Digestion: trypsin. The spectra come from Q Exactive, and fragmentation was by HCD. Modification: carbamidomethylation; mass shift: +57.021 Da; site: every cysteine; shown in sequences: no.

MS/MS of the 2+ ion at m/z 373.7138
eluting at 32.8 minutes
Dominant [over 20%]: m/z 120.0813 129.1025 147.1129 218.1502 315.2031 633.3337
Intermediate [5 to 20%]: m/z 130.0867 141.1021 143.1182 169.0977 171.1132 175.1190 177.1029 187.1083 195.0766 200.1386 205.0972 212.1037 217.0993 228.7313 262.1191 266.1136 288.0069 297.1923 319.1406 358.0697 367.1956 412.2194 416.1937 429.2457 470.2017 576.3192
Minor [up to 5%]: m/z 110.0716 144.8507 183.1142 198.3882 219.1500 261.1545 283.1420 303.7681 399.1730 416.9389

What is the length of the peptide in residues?
It contains 7 residues.

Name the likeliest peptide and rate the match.
1) LGFNPAK, 99%

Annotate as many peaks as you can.
mz,ion
147.11,y1
218.15,y2
315.20,y3
429.25,y4
576.32,y5
633.33,y6
171.11,b2
129.10,y1-18
130.09,y1-17
200.14,y2-18
297.19,y3-18
412.22,y4-17
143.12,a2
141.10,internal PA-28
169.10,internal PA
177.10,internal GF-28
205.10,internal GF
212.10,internal NP
262.12,internal FN
283.14,internal NPA
319.14,internal GFN
416.19,internal GFNP
120.08,imm(F)

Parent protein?
Elongation factor 1 alpha-like factor (eRF3, P91944), residues 369 to 375.

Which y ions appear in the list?
y1, y2, y3, y4, y5 and y6.